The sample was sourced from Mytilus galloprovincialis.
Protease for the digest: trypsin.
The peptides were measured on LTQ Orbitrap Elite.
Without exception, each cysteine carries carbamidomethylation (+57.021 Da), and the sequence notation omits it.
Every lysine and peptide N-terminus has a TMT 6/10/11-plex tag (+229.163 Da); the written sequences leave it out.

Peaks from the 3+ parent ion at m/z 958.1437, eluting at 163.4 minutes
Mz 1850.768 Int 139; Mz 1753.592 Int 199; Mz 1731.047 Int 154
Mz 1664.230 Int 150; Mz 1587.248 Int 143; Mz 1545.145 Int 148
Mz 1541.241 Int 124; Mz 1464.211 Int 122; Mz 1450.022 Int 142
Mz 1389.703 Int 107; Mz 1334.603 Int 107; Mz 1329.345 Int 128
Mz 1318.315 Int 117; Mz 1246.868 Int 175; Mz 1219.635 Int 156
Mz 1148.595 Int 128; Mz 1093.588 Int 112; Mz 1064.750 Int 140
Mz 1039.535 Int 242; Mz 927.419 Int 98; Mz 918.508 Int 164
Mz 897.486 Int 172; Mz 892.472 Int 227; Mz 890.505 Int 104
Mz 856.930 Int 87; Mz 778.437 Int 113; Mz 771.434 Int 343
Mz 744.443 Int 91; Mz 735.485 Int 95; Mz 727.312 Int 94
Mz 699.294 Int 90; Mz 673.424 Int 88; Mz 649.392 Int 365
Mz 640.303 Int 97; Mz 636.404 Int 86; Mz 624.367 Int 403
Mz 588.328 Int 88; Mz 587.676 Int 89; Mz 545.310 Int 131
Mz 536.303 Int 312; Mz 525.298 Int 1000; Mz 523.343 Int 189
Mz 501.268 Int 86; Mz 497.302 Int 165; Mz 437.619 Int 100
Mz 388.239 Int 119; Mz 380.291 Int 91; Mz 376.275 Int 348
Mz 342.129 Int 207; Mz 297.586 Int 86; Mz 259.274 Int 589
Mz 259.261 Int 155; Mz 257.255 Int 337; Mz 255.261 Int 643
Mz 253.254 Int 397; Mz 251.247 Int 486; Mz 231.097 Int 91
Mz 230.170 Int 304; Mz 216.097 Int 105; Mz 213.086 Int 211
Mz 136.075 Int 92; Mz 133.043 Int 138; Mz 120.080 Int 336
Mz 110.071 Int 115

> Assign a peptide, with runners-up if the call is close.
SAHVFFTEACPDELFNELCK, probability 99%

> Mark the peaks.
525.298 (b3) | 624.367 (b4) | 649.392 (y3) | 376.275 (y1) | 771.434 (b5) | 120.080 (immonium F) | 536.303 (y2) | 230.170 (tag ion) | 1039.535 (y6) | 892.472 (y5) | 342.129 (int PDE) | 497.302 (a3) | 918.508 (b6) | 1219.635 (b9) | 133.043 (immonium C(cam)) | 1148.595 (b8) | 388.239 (b2) | 110.071 (immonium H) | 778.437 (y4) | 890.505 (a6) | 927.419 (y13++) | 501.268 (b7-H2O++)